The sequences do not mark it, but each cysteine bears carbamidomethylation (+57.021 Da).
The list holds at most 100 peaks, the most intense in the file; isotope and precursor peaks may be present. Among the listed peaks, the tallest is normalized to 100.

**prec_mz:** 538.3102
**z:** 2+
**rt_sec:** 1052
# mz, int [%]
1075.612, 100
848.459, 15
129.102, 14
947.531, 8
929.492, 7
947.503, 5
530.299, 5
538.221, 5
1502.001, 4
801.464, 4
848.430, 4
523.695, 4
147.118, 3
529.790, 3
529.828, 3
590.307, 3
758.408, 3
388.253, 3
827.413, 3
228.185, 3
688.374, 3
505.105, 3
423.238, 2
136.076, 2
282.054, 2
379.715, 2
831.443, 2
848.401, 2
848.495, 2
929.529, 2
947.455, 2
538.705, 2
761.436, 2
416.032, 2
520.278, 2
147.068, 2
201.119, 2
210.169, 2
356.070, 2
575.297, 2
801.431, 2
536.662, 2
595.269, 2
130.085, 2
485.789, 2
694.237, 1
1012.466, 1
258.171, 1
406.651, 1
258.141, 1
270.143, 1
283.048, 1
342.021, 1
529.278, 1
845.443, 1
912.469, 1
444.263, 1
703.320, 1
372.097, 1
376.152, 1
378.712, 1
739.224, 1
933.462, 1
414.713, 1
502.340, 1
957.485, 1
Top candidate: KVSEMILQK, almost certain, 99%
Modifications: none | Molecular formula: C47H86N12O14S | Calculated mass: 1074.6107 Da | Matched intensity: 25% | Cleavages seen: 8 of 8 | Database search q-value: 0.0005 | Order not fixed by the main ion series: none
Fragment matches: 147.118 -> y1, 388.253 -> y3, 761.436 -> y6, 848.459 -> y7, 947.531 -> y8, 444.263 -> b4, 575.297 -> b5, 688.374 -> b6, 801.464 -> b7, 929.529 -> b8, 129.102 -> y1-H2O, 130.085 -> y1-NH3, 258.141 -> y2-NH3, 831.443 -> y7-NH3, 210.169 -> b2-H2O, 912.469 -> b8-NH3, 529.790 -> prec-NH3(2+)

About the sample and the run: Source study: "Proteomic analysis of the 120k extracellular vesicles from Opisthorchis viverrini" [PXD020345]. Organism: Opisthorchis viverrini. The study characterises the proteome of purified 120k extracellular vesicles secreted by adult Opisthorchis viverrini liver flukes. The vesicles were split by sequential extraction into surface peptides released by trypsin shaving, intravesicular cargo proteins and membrane proteins. Cargo and membrane proteins were each run on a gel and cut into five slices. Experimental condition: material: 120k extracellular vesicles from adult worm excretory/secretory products; medium: RPMI 1640 with 1% glucose; extract: intravesicular cargo proteins (sonication release); fraction: gel slice 3. The proteins had been digested by trypsin. Acquisition instrument: TripleTOF 6600.